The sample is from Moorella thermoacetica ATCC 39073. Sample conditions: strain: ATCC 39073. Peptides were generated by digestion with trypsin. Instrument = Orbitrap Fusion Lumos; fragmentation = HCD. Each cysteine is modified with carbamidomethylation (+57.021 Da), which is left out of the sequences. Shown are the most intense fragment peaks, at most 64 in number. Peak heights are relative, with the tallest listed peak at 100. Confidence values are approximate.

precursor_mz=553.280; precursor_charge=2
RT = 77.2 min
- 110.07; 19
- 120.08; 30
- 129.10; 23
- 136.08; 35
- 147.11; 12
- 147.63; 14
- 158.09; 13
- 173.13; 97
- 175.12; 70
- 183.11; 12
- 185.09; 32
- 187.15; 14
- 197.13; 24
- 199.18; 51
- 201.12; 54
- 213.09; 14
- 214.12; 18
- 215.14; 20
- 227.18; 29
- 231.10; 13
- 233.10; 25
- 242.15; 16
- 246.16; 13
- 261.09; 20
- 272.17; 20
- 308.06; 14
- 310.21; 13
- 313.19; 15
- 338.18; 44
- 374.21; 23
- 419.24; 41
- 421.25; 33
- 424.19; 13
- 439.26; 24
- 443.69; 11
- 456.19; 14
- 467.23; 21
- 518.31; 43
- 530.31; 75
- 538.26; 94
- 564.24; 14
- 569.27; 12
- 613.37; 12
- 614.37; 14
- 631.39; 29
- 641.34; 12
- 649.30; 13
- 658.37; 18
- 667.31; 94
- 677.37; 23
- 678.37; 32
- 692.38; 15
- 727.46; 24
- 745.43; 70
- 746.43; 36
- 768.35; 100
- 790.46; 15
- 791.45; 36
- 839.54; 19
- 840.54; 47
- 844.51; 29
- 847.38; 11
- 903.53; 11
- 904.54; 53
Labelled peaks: y1 +R (175.12); y3 +EY (467.23); y4 +A (538.26); y5 +E (667.31); y6 +T (768.35); b4 (439.26); y1-NH3 (158.09); y5-H2O (649.30); b4-H2O (421.25); a2 (197.13); a3 (310.21); Imm-Y (136.08)
Peptide: [Gln->pyro-Glu]-QLLTEAEYR
Chance of being right: 99%
Next best: none found
PTMs: cyclisation to pyroglutamate on the N-terminus | Share of listed intensity explained: 28% | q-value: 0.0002